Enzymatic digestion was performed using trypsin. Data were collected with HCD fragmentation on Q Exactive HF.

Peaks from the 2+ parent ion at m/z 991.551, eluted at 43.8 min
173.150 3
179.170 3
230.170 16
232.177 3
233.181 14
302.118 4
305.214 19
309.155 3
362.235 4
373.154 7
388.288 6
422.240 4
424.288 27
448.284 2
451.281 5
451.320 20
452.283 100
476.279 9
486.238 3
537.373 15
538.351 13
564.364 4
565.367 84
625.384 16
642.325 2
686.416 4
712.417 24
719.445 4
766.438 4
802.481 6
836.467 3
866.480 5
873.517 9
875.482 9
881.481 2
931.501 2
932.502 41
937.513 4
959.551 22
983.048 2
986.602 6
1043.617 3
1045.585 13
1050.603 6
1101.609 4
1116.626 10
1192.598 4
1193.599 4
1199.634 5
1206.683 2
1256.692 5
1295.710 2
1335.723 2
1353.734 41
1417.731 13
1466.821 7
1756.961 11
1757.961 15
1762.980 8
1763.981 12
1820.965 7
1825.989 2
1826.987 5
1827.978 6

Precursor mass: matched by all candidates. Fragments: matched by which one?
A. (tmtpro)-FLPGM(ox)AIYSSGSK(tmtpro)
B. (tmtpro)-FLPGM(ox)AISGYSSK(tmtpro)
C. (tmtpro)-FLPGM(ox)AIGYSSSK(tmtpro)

The answer is C. Matched b and y fragment ions: 12 for A, 13 for B and 15 for C.

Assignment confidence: 99%
Marked peaks:
302.118  internal-PGM(ox)
305.214  whole tag
373.154  internal-PGM(ox)A
424.288  a1
451.320  y1
452.283  b1
486.238  internal-PGM(ox)AI
537.373  a2
538.351  y2
565.367  b2
625.384  y3
712.417  y4
719.445  b4
802.481  b5-CH4SO
866.480  b5
873.517  b6-CH4SO
875.482  y5
932.502  y6
937.513  b6
959.551  prec-CH4SO++
986.602  b7-CH4SO
1043.617  b8-CH4SO
1045.585  y7
1050.603  b7
1116.626  y8
1206.683  b9-CH4SO
1353.734  y11-CH4SO
1417.731  y11
1466.821  y12-CH4SO